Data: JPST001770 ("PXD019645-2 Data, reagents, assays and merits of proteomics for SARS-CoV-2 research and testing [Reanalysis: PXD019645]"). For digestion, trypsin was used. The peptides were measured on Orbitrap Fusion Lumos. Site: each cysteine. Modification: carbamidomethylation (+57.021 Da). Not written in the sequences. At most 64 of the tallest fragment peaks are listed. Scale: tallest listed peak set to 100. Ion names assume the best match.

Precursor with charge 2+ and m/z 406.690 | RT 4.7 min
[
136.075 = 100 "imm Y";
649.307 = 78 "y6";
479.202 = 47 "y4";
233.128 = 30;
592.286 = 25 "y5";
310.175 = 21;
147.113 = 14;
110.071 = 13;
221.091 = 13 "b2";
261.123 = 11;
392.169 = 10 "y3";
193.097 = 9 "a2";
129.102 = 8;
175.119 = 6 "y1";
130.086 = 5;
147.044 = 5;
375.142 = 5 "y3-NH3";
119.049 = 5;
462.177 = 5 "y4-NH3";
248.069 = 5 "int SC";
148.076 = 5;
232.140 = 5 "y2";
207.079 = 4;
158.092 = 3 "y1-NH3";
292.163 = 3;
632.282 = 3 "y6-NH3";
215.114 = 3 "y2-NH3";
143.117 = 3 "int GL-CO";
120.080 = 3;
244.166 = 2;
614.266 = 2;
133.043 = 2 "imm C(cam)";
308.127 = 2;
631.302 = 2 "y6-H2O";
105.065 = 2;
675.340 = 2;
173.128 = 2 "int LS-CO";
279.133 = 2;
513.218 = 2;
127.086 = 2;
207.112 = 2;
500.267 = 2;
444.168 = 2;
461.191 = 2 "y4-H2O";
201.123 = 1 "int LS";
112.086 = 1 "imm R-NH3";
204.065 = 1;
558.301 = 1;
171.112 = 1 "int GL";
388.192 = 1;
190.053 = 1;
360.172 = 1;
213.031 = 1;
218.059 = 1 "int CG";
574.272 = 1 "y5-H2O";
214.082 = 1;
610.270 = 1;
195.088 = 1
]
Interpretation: YGLSCGR (prob. 0.99)
Elemental formula: C33H53N11O11S; Theoretical neutral mass: 811.3647 Da; Share of listed intensity explained: 68%; Cleavages seen: 6 of 6; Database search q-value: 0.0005; Neutral mass: 811.365 Da